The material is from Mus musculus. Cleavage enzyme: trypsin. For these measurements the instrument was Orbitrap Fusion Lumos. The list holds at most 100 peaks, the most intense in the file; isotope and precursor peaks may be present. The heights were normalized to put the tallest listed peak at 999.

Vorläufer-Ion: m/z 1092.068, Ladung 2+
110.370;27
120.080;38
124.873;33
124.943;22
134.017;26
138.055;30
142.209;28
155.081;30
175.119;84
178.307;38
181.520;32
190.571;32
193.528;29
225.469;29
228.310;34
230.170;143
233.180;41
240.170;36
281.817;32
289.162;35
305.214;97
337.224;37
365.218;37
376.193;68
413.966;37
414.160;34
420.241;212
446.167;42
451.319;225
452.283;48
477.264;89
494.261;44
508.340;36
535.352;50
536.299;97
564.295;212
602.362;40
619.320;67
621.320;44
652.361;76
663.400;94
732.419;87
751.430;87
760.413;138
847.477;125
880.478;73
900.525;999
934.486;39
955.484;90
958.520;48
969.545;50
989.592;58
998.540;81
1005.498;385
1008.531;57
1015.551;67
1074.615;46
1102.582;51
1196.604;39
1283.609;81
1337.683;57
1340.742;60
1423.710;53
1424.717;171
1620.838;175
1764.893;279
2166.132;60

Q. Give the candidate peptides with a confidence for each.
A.
#1 [TMTpro]-DGSPVSSFSN[Deamidated]GIQILSGGR (prob. 99%)

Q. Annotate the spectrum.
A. 120.080 immonium F | 175.119 y1 | 289.162 y3 | 305.214 intact tag | 376.193 y4 | 420.241 b1 | 477.264 b2 | 536.299 a3 | 564.295 b3 | 602.362 y6 | 732.419 a5 | 760.413 b5 | 900.525 y9 | 934.486 b7 | 1015.551 y10 | 1102.582 y11 | 1283.609 b10 | 1423.710 y14

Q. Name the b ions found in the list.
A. b1, b2, b3, b5, b7 and b10.

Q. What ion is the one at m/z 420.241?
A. The peak at m/z 420.241 is b1: the first residue (D), charge 1+.

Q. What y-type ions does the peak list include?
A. y1, y3, y4, y6, y9, y10, y11 and y14.